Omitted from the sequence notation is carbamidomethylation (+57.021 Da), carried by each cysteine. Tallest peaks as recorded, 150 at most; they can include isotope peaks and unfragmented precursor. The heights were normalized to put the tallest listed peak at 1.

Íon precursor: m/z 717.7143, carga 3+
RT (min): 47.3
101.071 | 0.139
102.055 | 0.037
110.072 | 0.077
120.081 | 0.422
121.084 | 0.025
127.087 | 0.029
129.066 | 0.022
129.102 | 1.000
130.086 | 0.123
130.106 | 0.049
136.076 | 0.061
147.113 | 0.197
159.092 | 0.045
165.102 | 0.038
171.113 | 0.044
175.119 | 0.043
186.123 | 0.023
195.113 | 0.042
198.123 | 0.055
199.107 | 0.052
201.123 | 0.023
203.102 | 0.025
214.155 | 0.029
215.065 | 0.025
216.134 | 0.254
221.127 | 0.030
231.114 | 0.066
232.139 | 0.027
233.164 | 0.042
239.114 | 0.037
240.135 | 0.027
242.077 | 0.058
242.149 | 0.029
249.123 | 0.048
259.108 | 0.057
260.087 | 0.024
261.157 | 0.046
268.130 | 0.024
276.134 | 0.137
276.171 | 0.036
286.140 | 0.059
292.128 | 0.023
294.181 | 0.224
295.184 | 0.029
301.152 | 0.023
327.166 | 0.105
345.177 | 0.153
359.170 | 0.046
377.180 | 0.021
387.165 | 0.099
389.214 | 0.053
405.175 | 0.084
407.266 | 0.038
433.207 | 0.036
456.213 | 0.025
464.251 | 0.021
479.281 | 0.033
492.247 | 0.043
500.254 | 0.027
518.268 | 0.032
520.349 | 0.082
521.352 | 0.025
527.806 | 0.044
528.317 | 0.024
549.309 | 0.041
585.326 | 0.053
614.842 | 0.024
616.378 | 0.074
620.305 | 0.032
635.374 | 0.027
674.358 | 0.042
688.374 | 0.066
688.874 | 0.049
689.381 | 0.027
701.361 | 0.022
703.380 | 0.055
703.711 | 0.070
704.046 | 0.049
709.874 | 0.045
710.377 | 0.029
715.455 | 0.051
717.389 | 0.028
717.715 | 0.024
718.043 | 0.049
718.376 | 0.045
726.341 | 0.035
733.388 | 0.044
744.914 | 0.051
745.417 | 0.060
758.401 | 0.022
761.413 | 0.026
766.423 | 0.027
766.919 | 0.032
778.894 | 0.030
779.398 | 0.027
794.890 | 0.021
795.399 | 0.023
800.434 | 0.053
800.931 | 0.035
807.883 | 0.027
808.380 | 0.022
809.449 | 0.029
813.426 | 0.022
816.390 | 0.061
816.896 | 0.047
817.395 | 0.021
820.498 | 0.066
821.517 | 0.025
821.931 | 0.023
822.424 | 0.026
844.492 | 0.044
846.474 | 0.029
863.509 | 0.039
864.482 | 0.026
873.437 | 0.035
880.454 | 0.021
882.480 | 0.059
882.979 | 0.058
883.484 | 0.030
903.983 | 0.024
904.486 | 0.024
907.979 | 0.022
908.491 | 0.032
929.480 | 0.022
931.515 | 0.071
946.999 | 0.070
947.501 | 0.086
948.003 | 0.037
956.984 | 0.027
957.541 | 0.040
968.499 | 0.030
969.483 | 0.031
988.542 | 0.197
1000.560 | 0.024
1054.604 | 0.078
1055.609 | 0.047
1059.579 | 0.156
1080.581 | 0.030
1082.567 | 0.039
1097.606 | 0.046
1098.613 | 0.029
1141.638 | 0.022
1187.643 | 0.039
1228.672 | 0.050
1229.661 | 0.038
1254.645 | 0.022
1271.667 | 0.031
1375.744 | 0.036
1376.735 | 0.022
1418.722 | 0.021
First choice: SKEFQLFSSPHGK[+43.0058]DLLFK
Confidence in the match: toss-up
Neutral mass: 2150.121 Da
Marked peaks: 101.071 Q immonium, 102.055 E immonium, 110.072 H immonium, 120.081 F immonium, 121.084 F immonium M+1, 129.102 y1-H2O, 130.086 y1-NH3, 130.106 y1-H2O M+1, 147.113 y1, 198.123 b2-H2O, 199.107 b2-NH3, 216.134 b2, 276.171 y2-H2O, 294.181 y2, 295.184 y2 M+1, 327.166 b3-H2O, 345.177 b3, 387.165 internal-EFQ-H2O, 405.175 internal-EFQ, 407.266 y3, 464.251 a4, 492.247 b4, 520.349 y4, 521.352 y4 M+1, 549.309 y9^2+, 620.305 b5, 635.374 y5, 701.361 y12-NH3^2+, 709.874 y12^2+, 710.377 y12^2+ M+1, 717.715 parent^3+, 718.043 parent^3+ M+1, 718.376 parent^3+ M+2, 733.388 b6, 766.423 y13^2+, 766.919 y13^2+ M+1, 807.883 b14-NH3^2+, 808.380 b14-NH3^2+ M+1, 816.390 b14^2+, 816.896 b14^2+ M+1, 817.395 b14^2+ M+2, 821.931 y14-NH3^2+, 846.474 y7-NH3, 863.509 y7, 880.454 b7, 903.983 y15^2+, 904.486 y15^2+ M+1, 929.480 b16^2+, 968.499 y16^2+, 1000.560 y8, 1080.581 y9-NH3, 1097.606 y9, 1098.613 y9 M+1, 1254.645 y11-NH3, 1271.667 y11, 1418.722 y12

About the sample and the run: Species sampled: Homo sapiens. Recorded for this sample: material: brain tumor tissue lysate; treatment: immunoprecipitation with anti-ANXA2 antibody; extract: ANXA2 immunoprecipitate, SDS-PAGE separated. Proteolysis was carried out with trypsin. Fragmentation by HCD; spectra measured on Q Exactive.